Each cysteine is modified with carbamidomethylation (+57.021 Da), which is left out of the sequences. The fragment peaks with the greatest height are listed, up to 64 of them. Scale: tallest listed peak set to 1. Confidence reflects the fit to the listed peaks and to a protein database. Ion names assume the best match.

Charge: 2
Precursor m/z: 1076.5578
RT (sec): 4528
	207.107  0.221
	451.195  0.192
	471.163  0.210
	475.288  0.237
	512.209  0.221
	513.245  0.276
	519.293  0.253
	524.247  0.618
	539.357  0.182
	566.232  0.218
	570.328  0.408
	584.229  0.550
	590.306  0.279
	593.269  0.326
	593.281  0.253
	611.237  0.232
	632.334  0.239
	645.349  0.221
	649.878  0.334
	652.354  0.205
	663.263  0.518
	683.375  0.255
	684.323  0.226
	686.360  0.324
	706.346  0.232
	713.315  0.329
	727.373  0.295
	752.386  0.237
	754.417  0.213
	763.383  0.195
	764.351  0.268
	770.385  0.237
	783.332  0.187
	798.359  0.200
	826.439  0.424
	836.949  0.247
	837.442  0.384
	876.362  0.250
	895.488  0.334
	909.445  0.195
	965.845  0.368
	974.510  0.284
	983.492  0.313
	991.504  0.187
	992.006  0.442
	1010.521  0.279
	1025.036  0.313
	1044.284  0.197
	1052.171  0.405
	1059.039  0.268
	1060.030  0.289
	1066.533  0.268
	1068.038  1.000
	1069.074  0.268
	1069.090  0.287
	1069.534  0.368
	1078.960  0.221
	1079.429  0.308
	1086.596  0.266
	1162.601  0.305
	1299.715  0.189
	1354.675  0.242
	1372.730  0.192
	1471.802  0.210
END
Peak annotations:
y(4) 475.288
int VFYN 524.247
y(5) 590.306
y(12)++ 686.360
y(6) 727.373
b(7)-H2O 763.383
b(7)-NH3 764.351
y(7) 826.439
y(16)-NH3++ 909.445
y(17)++ 991.504
b(10) 1066.533
precursor-NH3++ 1068.038
y(9) 1086.596
Candidate: AVFYNSVN[Deamidated]GIIFVHDLTNK - low, 45%; AVFYN[Deamidated]SVNGIIFVHDLTNK - very low, 5%

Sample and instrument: The sample was obtained from Homo sapiens. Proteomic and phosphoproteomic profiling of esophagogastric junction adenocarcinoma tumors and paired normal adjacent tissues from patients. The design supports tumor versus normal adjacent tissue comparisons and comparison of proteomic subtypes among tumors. The sample: material: esophagogastric junction tissue. Enzyme: trypsin. Mass spectrometer used: autoflex.